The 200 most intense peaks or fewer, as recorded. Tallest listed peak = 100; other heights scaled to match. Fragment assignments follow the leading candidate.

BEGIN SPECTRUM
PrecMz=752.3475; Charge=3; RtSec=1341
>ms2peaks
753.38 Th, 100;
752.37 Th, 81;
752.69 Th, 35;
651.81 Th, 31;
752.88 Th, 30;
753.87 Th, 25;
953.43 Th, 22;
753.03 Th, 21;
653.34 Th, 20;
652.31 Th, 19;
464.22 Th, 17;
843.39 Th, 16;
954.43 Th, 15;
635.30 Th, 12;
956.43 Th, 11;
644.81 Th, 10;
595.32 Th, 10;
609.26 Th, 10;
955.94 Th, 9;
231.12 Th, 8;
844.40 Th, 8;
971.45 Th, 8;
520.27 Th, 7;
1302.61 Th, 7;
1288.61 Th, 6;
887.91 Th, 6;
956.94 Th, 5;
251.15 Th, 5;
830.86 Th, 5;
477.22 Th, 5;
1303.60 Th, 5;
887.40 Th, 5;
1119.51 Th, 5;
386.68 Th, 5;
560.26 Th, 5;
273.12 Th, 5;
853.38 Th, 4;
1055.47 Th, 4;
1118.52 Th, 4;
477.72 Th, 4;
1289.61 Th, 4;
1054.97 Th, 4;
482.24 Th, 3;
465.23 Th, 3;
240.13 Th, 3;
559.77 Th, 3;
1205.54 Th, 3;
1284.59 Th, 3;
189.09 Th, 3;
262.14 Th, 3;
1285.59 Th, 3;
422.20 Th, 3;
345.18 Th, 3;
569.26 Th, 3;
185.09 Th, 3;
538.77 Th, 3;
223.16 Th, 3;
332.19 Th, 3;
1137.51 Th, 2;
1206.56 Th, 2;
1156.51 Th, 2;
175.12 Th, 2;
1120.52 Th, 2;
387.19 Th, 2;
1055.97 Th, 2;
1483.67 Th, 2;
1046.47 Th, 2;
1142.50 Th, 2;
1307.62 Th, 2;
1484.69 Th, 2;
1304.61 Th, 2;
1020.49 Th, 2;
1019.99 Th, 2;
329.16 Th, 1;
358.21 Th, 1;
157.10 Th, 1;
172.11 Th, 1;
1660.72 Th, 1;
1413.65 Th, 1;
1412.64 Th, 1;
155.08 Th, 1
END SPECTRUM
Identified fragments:
ion	m/z
y12(2+)	651.81
b8	953.43
y12(2+) 13C	652.31
b4-H2O	464.22
y8	843.39
b8 13C	954.43
y6	635.30
y17(2+) 13C	956.43
b5	595.32
y17(2+)	955.94
y8 13C	844.40
y9	971.45
y5	520.27
y12	1302.61
y16(2+) 13C	887.91
y17(2+) 13C2	956.94
internal-HL	251.15
y15(2+)	830.86
b8(2+)	477.22
y12 13C	1303.60
y16(2+)	887.40
b10-H2O	1119.51
y7(2+)	386.68
b10-H2O(2+)	560.26
internal-SGQ	273.12
b19(2+) 13C	1055.47
y10	1118.52
b8(2+) 13C	477.72
b19(2+)	1054.97
b4	482.24
b4-H2O 13C	465.23
y10(2+)	559.77
y11	1205.54
b11	1284.59
a2	189.09
b11 13C	1285.59
y8(2+)	422.20
b3	345.18
b10(2+)	569.26
internal-PS	185.09
internal-HL-CO	223.16
y3	332.19
b10	1137.51
y11 13C	1206.56
b10-H2O 13C	1120.52
y7(2+) 13C	387.19
b19(2+) 13C2	1055.97
b13	1483.67
b13 13C	1484.69
y12 13C2	1304.61
y18(2+) 13C	1020.49
y18(2+)	1019.99
internal-PS-CO	157.10
y15	1660.72
b12 13C	1413.65
b12	1412.64
Putative peptide: SEKHLENDPSFQAHDTSGQK (99%)
Modified residues: none
Monoisotopic mass: 2254.0251 Da
Matched intensity: 46%
Precursor neutral mass: 2254.021 Da

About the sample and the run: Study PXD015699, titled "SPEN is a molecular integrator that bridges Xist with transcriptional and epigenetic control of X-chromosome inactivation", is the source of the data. Sample: Mus musculus. Sample details: material: nuclear extract; extract: GFP-trap immunoprecipitate. The sample was digested using trypsin. Run on Q Exactive HF-X, fragmented with HCD.